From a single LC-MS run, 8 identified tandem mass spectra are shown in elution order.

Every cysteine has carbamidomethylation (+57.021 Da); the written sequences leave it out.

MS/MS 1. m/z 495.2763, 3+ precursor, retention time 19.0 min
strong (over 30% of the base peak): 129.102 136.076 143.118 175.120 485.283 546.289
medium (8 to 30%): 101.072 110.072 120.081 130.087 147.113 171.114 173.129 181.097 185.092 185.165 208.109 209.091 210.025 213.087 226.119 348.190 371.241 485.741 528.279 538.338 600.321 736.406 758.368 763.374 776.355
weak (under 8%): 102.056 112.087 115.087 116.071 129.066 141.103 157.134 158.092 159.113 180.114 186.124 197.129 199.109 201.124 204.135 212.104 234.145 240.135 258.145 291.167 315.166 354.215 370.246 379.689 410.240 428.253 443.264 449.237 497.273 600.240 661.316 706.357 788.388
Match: GIKADKIPDPTGSGK (very strong)
Modified residues: none
Elemental formula: C64H110N18O22
Marked peaks:
y1: 147.113
y2: 204.135
y3: 291.167
y4: 348.190
y5: 449.237
y6: 546.289
y7: 661.316
y8: 758.368
y8^2: 379.689
b2: 171.114
b4: 370.246
y1-18: 129.102
y1-17: 130.087
y2-18: 186.124
y6-18: 528.279
b3-18^2: 141.103
a2: 143.118
internal KAD: 315.166
internal IKAD: 428.253
internal KADK: 443.264

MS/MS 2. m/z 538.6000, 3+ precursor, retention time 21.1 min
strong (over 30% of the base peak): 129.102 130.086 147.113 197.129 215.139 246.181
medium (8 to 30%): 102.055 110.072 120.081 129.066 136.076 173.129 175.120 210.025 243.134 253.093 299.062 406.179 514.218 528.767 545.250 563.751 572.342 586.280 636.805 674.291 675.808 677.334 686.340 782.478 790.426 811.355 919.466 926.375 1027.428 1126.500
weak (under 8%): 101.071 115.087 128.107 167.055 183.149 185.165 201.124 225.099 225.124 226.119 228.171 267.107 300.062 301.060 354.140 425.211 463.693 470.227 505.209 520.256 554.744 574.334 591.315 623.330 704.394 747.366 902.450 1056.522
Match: EIVTDHELRCDVK (strong)
Modified residues: only the fixed ones
Elemental formula: C67H112N20O24S
Marked peaks:
y1: 147.113
y2: 246.181
y5: 677.334
y6: 790.426
y7: 919.466
y8: 1056.522
y8^2: 528.767
y9^2: 586.280
y10^2: 636.805
y11^2: 686.340
b2: 243.134
y1-18: 129.102
y1-17: 130.086
y2-18: 228.171
y7-17: 902.450
y8-17^2: 520.256
b2-18: 225.124
b11-18^2: 675.808
a1: 102.055
a2: 215.139
internal VT-28: 173.129
internal VT: 201.124
internal DH-28: 225.099
internal DH: 253.093
internal HE: 267.107
internal TDH: 354.140
internal LRCD: 545.250
imm H: 110.072

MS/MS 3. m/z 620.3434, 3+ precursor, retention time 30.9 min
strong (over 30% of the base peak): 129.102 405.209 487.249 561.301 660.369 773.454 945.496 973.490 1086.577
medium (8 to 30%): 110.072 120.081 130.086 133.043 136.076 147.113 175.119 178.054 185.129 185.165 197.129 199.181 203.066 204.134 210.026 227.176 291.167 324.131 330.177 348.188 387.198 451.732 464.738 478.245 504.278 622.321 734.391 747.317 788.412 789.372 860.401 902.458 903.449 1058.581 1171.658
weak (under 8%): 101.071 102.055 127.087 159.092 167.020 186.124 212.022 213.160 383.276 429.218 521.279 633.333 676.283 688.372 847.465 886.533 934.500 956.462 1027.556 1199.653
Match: IIRTSCGNALLVGVGGSGK (very strong)
Modified residues: only the fixed ones
Elemental formula: C78H139N25O25S
Marked peaks:
y1: 147.113
y2: 204.134
y3: 291.167
y4: 348.188
y5: 405.209
y6: 504.278
y7: 561.301
y8: 660.369
y9: 773.454
y10: 886.533
b2: 227.176
b3: 383.276
b7: 788.412
b8: 902.458
b8^2: 451.732
b9: 973.490
b9^2: 487.249
b10: 1086.577
b11: 1199.653
y1-18: 129.102
y1-17: 130.086
y2-18: 186.124
y4-18: 330.177
y5-18: 387.198
b9-17: 956.462
b9-18^2: 478.245
a2: 199.181
a9: 945.496
a10: 1058.581
a11: 1171.658
internal AL: 185.129
internal LV-28: 185.165
internal LV: 213.160
imm C(cam): 133.043

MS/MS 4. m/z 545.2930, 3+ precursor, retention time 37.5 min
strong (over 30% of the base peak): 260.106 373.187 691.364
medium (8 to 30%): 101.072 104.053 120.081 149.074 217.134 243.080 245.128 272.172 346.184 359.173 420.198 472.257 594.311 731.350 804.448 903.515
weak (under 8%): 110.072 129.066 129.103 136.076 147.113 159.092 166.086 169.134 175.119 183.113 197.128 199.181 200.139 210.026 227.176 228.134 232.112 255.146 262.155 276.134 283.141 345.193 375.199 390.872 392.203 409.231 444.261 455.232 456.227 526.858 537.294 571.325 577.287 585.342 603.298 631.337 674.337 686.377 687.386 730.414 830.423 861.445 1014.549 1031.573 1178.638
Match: MQVPFQVLPGQHPR (very strong)
Modified residues: none
Elemental formula: C74H116N22O18S
Marked peaks:
y1: 175.119
y2: 272.172
y3: 409.231
y4: 537.294
y5: 594.311
y6: 691.364
y6^2: 346.184
y7: 804.448
y8: 903.515
y9: 1031.573
y10: 1178.638
b2: 260.106
b3: 359.173
b4: 456.227
b5: 603.298
b6: 731.350
b7: 830.423
y2-17: 255.146
y3-17: 392.203
y5-17: 577.287
y6-17: 674.337
y9-17: 1014.549
b2-17: 243.080
a2: 232.112
internal VP-28: 169.134
internal VP: 197.128
internal QV-28: 200.139
internal PF-28: 217.134
internal QV: 228.134
internal PF: 245.128
internal FQ: 276.134
internal PGQ: 283.141
internal PFQ: 373.187
internal PGQH: 420.198
internal QVPF: 472.257
internal PFQVL: 585.342
imm Q: 101.072
imm M: 104.053
imm H: 110.072
imm F: 120.081

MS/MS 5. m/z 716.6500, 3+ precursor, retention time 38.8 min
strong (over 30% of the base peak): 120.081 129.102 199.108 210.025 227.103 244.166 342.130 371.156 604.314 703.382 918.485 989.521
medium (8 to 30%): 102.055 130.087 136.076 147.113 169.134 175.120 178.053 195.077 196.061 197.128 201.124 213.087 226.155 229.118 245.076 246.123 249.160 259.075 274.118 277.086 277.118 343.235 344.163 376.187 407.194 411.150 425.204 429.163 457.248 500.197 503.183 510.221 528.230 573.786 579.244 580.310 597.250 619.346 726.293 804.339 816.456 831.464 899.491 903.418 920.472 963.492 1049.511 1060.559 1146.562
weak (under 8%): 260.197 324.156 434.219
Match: EM(ox)PEPTGDEPEDSVFEVPK (very strong)
Modified residues: oxidation on M2
Elemental formula: C92H138N20O37S
Marked peaks:
y1: 147.113
y2: 244.166
y3: 343.235
y5: 619.346
y8: 920.472
y9: 1049.511
y10: 1146.562
y10^2: 573.786
b2: 277.086
b4: 503.183
y1-18: 129.102
y1-17: 130.087
y2-18: 226.155
b2-64: 213.087
b2-18: 259.075
a1: 102.055
internal PEP: 324.156
internal DEP: 342.130
internal PTGD: 371.156
internal VFE: 376.187
internal PEPT: 425.204
internal PEDS: 429.163
internal PTGDE: 500.197
internal PEDSV: 528.230
internal PEPTGD: 597.250
imm F: 120.081

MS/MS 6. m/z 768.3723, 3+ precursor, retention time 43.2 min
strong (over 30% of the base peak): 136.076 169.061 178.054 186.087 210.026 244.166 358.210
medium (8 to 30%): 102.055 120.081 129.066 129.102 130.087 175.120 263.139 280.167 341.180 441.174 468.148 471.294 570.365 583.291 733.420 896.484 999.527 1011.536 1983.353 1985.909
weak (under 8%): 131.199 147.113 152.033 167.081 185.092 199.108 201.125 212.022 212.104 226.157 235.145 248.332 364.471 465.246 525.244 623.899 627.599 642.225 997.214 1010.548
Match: GQPSISGGM(ox)YEAVNYYVLNPK (strong)
Modified residues: oxidation on M9
Elemental formula: C103H155N25O33S
Marked peaks:
y1: 147.113
y2: 244.166
y3: 358.210
y4: 471.294
y5: 570.365
y6: 733.420
y7: 896.484
y8: 1010.548
b2: 186.087
y1-18: 129.102
y1-17: 130.087
y2-18: 226.157
y3-17: 341.180
b2-17: 169.061
b5-18: 465.246
internal PS-18: 167.081
internal PS: 185.092
internal SI: 201.125
internal NP: 212.104
internal YV-28: 235.145
internal YV: 263.139
imm E: 102.055
imm Y: 136.076

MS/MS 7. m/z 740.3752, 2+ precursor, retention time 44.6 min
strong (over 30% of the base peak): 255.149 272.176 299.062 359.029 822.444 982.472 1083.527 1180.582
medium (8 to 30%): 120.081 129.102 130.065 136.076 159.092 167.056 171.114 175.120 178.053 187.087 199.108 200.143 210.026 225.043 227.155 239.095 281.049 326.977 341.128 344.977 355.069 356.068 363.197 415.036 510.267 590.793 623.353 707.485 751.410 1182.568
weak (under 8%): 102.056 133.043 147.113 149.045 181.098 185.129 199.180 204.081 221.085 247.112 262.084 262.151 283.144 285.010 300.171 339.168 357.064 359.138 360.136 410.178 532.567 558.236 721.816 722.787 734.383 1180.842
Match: WIPTCAQLFTSR (very strong)
Modified residues: only the fixed ones
Elemental formula: C67H102N18O18S
Marked peaks:
y1: 175.120
y2: 262.151
y3: 363.197
y4: 510.267
y5: 623.353
y6: 751.410
y7: 822.444
y8: 982.472
y9: 1083.527
y10: 1180.582
y10^2: 590.793
b2: 300.171
y6-17: 734.383
a2: 272.176
internal PT-28: 171.114
internal PT-18: 181.098
internal PT: 199.108
internal TC: 262.084
internal PTC-18: 341.128
internal PTC: 359.138
internal CAQ: 360.136
internal PTCAQ: 558.236
imm F: 120.081
imm C(cam): 133.043
imm W: 159.092

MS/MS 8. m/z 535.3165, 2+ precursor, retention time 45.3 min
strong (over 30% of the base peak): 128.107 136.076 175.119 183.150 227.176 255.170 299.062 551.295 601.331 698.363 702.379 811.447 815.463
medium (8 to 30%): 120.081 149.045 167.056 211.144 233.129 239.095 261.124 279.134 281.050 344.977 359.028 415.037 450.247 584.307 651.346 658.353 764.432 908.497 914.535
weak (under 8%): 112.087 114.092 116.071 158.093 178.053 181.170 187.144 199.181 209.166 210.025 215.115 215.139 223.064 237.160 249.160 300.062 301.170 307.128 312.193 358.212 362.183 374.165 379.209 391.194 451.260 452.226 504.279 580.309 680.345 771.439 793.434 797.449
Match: (ac)-LVITPLTDR (very strong)
Modified residues: acetylation on the N-terminus
Elemental formula: C48H84N12O15
Marked peaks:
y1: 175.119
y3: 391.194
y4: 504.279
y5: 601.331
y5^2: 301.170
y6: 702.379
y7: 815.463
y8: 914.535
b2: 255.170
y1-17: 158.093
y3-17: 374.165
y5-17: 584.307
y7-18: 797.449
b2-18: 237.160
a1: 128.107
a2: 227.176
internal PL-28: 183.150
internal IT-28: 187.144
internal PL: 211.144
internal IT: 215.139
internal ITP: 312.193
imm R-17: 112.087
Probable co-eluting peptide: YPLFTAFGR, 2+, precursor 536.28. Ions: b2 261.124, y3 379.209, y4 450.247, y5 551.295, y6 698.363, y7 811.447, y8 908.497

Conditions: Organism: Homo sapiens. Recorded for this sample: material: ejaculated spermatozoa. The peptides come from proteins digested with trypsin. Fragmentation technique: HCD.